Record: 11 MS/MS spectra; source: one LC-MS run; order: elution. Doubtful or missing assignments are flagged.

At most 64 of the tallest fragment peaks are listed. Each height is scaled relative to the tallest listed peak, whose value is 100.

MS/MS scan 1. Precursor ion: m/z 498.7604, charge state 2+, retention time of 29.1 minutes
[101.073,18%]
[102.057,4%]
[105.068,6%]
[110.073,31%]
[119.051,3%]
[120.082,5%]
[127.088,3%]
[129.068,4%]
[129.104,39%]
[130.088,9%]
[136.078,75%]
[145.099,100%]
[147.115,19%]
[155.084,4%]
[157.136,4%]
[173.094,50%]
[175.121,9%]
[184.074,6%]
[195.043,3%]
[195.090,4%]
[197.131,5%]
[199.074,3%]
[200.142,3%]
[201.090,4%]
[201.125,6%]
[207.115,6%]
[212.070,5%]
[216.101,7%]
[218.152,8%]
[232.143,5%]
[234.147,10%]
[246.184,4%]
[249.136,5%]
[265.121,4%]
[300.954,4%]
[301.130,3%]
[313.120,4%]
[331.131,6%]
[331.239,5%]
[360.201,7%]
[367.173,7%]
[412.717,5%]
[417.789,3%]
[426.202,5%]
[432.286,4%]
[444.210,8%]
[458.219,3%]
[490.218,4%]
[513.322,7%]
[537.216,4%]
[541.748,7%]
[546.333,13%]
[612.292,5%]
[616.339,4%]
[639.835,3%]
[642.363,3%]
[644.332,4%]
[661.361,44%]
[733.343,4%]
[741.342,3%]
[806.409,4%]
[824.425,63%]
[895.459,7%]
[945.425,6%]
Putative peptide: TAYN(+0.98)NTLAK (99%)
Explained intensity: 66%
Peak labels:
  129.104 y1-H2O
  130.088 y1-NH3
  136.078 Y immonium
  145.099 a2
  147.115 y1
  155.084 b2-H2O
  173.094 b2
  200.142 y2-H2O
  201.125 y2-NH3
  216.101 int NT
  218.152 y2
  313.120 int N(+0.98)NT-H2O
  331.131 int N(+0.98)NT
  331.239 y3
  412.717 y7++
  432.286 y4
  546.333 y5
  644.332 y6-NH3
  661.361 y6
  806.409 y7-H2O
  824.425 y7
  895.459 y8

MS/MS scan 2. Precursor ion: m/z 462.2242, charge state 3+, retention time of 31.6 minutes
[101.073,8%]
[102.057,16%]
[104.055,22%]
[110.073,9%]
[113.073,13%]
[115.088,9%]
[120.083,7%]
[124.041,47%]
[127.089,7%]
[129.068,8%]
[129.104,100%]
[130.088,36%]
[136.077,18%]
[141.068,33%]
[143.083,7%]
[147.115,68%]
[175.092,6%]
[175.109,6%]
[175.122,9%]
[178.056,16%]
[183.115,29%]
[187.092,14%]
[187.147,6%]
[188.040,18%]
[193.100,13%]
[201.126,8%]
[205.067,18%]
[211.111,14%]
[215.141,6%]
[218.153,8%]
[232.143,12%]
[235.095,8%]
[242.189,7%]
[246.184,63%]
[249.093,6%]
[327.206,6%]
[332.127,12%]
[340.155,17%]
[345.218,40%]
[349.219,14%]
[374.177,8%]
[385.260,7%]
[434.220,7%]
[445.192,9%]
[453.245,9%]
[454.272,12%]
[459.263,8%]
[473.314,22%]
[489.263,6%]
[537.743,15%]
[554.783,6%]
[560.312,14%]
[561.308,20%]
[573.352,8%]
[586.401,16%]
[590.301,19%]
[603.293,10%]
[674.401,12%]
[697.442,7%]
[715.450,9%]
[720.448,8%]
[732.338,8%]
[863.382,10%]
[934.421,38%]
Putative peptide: GM(+15.99)AMEYRPADVK with an M+1 precursor (85%) / anything else (15%)
Explained intensity: 38%
Peak labels:
  102.057 E immonium
  104.055 M immonium
  129.104 y1-H2O
  130.088 y1-NH3
  136.077 Y immonium
  141.068 b2-CH4SO
  147.115 y1
  205.067 b2
  246.184 y2
  489.263 y8++
  554.783 y9++
  590.301 y10++

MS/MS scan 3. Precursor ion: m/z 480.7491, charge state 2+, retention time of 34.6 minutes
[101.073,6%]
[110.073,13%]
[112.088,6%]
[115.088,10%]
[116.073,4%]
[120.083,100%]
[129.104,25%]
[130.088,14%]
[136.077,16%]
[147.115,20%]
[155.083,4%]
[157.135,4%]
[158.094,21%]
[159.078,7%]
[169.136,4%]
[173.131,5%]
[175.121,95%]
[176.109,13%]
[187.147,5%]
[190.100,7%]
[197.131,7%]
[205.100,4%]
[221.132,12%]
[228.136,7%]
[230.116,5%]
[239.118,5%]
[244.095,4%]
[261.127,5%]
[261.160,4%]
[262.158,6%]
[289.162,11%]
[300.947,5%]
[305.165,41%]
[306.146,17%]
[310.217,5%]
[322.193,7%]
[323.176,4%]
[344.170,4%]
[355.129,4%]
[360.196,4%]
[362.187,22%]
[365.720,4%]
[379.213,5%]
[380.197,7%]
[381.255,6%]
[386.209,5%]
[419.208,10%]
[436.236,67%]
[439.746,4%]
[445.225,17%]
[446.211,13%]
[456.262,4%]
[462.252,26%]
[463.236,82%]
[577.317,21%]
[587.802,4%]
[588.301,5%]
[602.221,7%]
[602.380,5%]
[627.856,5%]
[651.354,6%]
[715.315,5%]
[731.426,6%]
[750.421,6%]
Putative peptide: N(+0.98)DSHFIVK (40%) / anything else (60%)
Peak labels:
  110.073 H immonium
  120.083 F immonium
  129.104 y1-H2O
  130.088 y1-NH3
  147.115 y1
  365.720 y6++
  602.221 b5
  715.315 b6

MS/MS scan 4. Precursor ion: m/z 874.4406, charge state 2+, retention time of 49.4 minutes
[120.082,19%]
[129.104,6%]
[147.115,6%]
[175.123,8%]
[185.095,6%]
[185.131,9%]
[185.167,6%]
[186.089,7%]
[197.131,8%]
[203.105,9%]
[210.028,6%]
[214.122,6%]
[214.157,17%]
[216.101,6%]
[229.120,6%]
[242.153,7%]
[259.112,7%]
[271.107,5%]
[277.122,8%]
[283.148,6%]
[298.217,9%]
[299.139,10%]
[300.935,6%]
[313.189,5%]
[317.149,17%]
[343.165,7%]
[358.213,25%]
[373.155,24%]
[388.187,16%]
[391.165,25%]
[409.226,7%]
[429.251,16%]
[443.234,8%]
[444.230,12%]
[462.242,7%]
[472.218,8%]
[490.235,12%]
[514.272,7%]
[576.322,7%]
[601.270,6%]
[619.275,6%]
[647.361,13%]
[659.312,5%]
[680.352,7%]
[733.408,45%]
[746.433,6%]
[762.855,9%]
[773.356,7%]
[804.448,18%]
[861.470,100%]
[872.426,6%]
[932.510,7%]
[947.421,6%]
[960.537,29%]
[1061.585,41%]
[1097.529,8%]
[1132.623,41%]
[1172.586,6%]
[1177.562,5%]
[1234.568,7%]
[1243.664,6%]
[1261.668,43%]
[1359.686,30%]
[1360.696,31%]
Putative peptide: TTNAPDNTWVAFAPNK with an M+1 precursor (99%)
Explained intensity: 26%
Peak labels:
  120.082 F immonium
  129.104 y1-H2O
  147.115 y1
  185.095 b2-H2O
  203.105 b2
  299.139 b3-H2O
  317.149 b3
  358.213 y3
  388.187 b4
  429.251 y4
  576.322 y5
  647.361 y6
  680.352 y12++
  746.433 y7
  932.510 y8
  1359.686 y12
  1360.696 y12 M+1

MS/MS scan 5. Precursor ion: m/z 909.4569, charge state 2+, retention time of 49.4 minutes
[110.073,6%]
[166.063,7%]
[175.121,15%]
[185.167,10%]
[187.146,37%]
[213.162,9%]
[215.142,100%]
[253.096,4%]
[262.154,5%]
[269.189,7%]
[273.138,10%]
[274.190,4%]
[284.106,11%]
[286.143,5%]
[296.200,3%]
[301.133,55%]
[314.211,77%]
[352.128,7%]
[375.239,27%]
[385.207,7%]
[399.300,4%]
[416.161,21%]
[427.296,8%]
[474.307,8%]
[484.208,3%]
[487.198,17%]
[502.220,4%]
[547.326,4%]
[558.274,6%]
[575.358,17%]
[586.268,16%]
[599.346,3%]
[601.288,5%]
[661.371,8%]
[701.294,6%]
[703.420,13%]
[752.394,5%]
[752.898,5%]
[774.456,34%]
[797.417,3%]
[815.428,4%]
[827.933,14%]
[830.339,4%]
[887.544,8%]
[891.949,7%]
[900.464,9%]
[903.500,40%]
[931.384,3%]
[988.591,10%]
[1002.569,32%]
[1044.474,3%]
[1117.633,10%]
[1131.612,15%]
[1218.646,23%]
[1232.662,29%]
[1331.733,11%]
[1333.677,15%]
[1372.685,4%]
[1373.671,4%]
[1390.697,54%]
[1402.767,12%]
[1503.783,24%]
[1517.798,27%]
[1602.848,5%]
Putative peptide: YHDAVDETLLNTAISR (90%)
Explained intensity: 39%
Peak labels:
  110.073 H immonium
  175.121 y1
  262.154 y2
  273.138 a2
  286.143 int DAV
  301.133 b2
  375.239 y3
  416.161 b3
  487.198 b4
  547.326 y5
  558.274 a5
  586.268 b5
  661.371 y6
  701.294 b6
  774.456 y7
  827.933 y15++
  830.339 b7
  887.544 y8
  900.464 precursor-H2O++
  931.384 b8
  988.591 y9
  1044.474 b9
  1117.633 y10
  1232.662 y11
  1331.733 y12
  1402.767 y13
  1517.798 y14

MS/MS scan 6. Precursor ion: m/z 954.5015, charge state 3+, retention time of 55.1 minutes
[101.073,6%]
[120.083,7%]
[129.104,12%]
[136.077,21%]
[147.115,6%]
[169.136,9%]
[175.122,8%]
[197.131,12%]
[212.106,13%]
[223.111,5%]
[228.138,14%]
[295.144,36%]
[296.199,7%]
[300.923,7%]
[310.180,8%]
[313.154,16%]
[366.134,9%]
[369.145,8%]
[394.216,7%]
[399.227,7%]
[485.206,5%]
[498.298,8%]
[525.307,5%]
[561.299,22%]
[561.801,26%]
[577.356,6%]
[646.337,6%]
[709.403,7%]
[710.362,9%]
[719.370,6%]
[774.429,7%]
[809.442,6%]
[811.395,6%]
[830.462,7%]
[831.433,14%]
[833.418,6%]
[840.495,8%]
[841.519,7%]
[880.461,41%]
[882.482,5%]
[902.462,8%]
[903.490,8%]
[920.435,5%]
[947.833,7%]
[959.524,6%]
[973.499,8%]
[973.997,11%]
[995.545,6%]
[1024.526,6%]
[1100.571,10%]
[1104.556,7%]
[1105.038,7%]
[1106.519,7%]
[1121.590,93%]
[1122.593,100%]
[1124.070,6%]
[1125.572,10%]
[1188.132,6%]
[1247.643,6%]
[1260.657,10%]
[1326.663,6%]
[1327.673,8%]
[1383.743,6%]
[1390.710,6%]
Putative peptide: TTPVVTQIDGGEQPNTVPGSATMGVFVR with an M+3 precursor (75%) / TTPVVTQIDGGEQPN(+0.98)TVPGSATMGVFVR with an M+2 precursor (10%)
The extra dalton could be deamidation or an isotope peak.
Peak labels for the leading candidate:
  101.073 Q immonium
  120.083 F immonium
  175.122 y1
  295.144 int PNT-H2O
  296.199 int PVV
  313.154 int PNT
  399.227 b4
  498.298 b5
  525.307 int PVVTQ
  561.299 y11++
  561.801 y11++ M+1
  577.356 y5
  709.403 b7-H2O
  809.442 y7
  840.495 b8
  880.461 y8
  947.833 precursor-NH3+++
  1024.526 y10
  1104.556 y11-NH3
  1121.590 y11
  1122.593 y11 M+1
  1326.663 b13
  1327.673 b13 M+1

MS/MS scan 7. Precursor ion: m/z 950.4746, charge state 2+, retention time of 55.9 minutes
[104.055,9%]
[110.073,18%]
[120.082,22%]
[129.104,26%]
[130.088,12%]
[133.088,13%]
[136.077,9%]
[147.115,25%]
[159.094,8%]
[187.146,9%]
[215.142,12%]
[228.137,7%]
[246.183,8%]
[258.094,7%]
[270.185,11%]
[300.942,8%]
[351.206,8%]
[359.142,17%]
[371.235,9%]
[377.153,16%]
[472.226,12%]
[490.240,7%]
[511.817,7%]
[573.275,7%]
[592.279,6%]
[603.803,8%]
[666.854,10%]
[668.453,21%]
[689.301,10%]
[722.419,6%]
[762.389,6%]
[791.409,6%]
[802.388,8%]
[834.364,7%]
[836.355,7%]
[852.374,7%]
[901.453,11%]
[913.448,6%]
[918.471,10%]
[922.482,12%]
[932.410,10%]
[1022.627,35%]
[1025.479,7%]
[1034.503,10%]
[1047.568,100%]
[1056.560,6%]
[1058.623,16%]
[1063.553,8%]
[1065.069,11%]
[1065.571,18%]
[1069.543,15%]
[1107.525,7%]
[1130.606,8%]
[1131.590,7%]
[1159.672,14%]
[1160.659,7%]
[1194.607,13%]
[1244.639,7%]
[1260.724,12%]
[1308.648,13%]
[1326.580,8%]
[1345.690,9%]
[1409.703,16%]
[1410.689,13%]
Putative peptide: GSMTLTNM(+15.99)PPMSFELVK with an M+1 precursor (99%)
Explained intensity: 44%
Peak labels:
  104.055 M immonium
  120.082 F immonium
  129.104 y1-H2O
  130.088 y1-NH3
  147.115 y1
  246.183 y2
  258.094 b3-H2O
  359.142 b4-H2O
  377.153 b4
  472.226 b5-H2O
  490.240 b5
  573.275 b6-H2O
  689.301 int PPMSFE
  722.419 y6
  834.364 b8-H2O
  852.374 b8
  1047.568 y9
  1130.606 y10-CH4SO
  1194.607 y10
  1308.648 y11
  1409.703 y12

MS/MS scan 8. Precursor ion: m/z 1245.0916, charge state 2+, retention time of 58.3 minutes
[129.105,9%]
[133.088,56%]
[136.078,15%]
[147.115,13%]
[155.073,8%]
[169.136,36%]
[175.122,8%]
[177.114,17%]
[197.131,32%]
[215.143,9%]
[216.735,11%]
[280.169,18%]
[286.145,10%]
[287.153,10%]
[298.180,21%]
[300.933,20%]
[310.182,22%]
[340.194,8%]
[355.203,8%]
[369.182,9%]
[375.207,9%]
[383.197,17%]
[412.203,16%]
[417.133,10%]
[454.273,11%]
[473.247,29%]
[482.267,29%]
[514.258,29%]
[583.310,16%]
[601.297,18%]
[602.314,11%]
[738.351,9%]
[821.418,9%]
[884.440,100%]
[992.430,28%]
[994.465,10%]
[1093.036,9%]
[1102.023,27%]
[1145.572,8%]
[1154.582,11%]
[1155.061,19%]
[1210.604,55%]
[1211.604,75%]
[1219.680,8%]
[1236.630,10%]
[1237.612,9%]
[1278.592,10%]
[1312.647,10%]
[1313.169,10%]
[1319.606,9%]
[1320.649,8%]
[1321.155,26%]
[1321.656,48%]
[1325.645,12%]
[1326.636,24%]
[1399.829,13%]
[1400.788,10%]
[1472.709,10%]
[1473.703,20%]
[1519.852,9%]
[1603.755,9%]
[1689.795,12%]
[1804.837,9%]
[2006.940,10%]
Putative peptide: N(+0.98)GLPVTTDSEFDPTQPWQYYK with an M+2 precursor (90%)
Explained intensity: 48%
Peak labels:
  129.105 y1-H2O
  136.078 Y immonium
  147.115 y1
  280.169 int PVT-H2O
  286.145 b3
  298.180 int PVT
  310.182 y2
  355.203 a4
  383.197 b4
  412.203 int QPW
  454.273 a5
  473.247 y3
  482.267 b5
  514.258 int PVTTD
  583.310 b6
  601.297 y4
  884.440 y6
  994.465 y16-H2O++
  1210.604 y9
  1211.604 y9 M+1
  1325.645 y10
  1472.709 y11
  1473.703 y11 M+1
  1603.755 b15

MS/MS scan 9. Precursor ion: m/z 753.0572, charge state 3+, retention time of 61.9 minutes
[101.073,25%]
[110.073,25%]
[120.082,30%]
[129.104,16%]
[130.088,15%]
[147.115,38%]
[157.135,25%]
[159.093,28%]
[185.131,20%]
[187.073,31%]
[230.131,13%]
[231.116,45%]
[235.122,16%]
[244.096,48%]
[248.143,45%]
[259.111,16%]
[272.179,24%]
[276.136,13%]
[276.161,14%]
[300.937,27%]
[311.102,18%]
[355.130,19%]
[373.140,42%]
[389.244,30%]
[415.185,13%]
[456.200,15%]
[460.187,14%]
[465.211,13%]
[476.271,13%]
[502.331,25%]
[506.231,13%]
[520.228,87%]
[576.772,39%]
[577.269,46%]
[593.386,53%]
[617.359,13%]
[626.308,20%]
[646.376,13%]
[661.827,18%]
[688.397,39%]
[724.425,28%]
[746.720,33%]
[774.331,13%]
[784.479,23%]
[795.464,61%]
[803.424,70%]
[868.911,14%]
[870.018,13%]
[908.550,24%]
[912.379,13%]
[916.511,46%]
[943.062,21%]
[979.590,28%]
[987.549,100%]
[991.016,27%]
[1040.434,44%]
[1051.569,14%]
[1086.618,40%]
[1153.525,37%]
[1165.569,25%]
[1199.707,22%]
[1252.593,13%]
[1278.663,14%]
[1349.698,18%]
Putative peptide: QFSDWQHQLVALDADILEK with an M+1 precursor (65%) / QFSDWQHQLVAIDADILEK with an M+1 precursor (35%)
The I/L forms fit the peaks equally well.
Peak labels for the leading candidate:
  101.073 a1
  110.073 H immonium
  120.082 F immonium
  129.104 y1-H2O
  130.088 y1-NH3
  147.115 y1
  157.135 int AL-CO
  159.093 W immonium
  185.131 int AL
  187.073 int DA
  248.143 a2
  259.111 b2-NH3
  276.136 b2
  276.161 y2
  389.244 y3
  415.185 int LDAD
  456.200 b7-H2O++
  460.187 b4-H2O
  502.331 y4
  520.228 b8-H2O++
  576.772 b9-H2O++
  577.269 b9-NH3++
  617.359 y5
  626.308 b10-H2O++
  661.827 b11-H2O++
  688.397 y6
  746.720 precursor-H2O+++
  774.331 b6-H2O
  803.424 y7
  868.911 b15-H2O++
  912.379 b7-NH3
  916.511 y8
  987.549 y9
  991.016 y17++
  1040.434 b8-NH3
  1086.618 y10
  1153.525 b9-NH3
  1199.707 y11
  1252.593 b10-NH3

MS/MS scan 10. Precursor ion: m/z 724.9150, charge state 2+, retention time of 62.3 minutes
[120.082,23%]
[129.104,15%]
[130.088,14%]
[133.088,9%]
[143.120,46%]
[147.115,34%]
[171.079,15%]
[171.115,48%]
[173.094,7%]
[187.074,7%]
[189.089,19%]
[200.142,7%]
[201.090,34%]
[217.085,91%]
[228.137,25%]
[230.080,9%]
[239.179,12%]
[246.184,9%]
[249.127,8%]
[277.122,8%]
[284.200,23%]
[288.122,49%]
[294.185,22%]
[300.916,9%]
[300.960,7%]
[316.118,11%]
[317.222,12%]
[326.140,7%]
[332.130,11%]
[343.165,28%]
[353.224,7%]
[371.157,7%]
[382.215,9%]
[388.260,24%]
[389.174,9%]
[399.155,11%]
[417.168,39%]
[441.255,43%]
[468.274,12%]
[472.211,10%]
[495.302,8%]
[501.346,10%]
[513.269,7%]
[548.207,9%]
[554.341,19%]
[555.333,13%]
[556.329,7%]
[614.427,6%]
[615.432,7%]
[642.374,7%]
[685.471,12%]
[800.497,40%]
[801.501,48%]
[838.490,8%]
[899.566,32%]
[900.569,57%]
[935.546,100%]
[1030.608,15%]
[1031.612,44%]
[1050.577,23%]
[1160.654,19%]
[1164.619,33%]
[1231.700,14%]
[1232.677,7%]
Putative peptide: GLLNDPNGLIFFK with an M+1 precursor (99%)
Explained intensity: 39%
Peak labels:
  120.082 F immonium
  129.104 y1-H2O
  130.088 y1-NH3
  143.120 a2
  147.115 y1
  171.115 b2
  284.200 b3
  294.185 y2
  343.165 int LND
  382.215 int PNGL
  441.255 y3
  468.274 y8++
  495.302 int PNGLI
  513.269 b5
  554.341 y4
  838.490 y7
  935.546 y8
  1050.577 y9
  1164.619 y10

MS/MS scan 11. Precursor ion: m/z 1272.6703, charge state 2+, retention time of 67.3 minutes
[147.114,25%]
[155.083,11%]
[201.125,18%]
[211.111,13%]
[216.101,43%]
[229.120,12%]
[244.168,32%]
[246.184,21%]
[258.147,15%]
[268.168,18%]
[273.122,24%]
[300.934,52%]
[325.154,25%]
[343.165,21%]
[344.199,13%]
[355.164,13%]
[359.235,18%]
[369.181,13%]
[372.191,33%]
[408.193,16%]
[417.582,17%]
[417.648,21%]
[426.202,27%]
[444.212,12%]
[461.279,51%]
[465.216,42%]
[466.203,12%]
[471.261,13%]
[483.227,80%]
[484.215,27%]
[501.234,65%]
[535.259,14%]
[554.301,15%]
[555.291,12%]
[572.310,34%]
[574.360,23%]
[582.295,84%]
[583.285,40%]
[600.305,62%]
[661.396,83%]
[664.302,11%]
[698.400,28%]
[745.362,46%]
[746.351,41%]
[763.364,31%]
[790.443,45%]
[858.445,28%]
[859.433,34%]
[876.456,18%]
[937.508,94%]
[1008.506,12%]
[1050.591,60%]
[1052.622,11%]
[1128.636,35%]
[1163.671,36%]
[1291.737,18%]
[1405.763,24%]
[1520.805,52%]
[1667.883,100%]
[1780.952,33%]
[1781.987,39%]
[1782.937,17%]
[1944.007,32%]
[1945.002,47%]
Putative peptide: EVNTGVYIFDNQLLFESLSQVK with an M+1 precursor (99%)
Explained intensity: 76%
Peak labels:
  147.114 y1
  201.125 a2
  211.111 b2-H2O
  216.101 int NT
  229.120 b2
  246.184 y2
  258.147 int TGV
  273.122 int NTG
  325.154 b3-H2O
  343.165 b3
  372.191 int VNTG
  426.202 b4-H2O
  444.212 b4
  461.279 y4
  483.227 b5-H2O
  484.215 b5-NH3
  501.234 b5
  572.310 a6
  574.360 y5
  582.295 b6-H2O
  583.285 b6-NH3
  600.305 b6
  661.396 y6
  745.362 b7-H2O
  746.351 b7-NH3
  763.364 b7
  790.443 y7
  858.445 b8-H2O
  859.433 b8-NH3
  876.456 b8
  937.508 y8
  1050.591 y9
  1163.671 y10
  1291.737 y11
  1405.763 y12
  1520.805 y13
  1667.883 y14
  1780.952 y15
  1944.007 y16
  1945.002 y16 M+1

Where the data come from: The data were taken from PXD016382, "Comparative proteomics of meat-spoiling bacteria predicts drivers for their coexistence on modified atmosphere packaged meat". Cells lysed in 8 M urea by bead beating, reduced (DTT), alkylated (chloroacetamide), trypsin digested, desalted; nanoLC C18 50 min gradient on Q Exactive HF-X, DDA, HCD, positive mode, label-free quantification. Conditions of this sample: material: bacterial cells; medium: meat simulation medium; time: exponential growth phase. The digesting enzyme was trypsin. The instrument in this experiment was Q Exactive HF-X; ions were fragmented by HCD.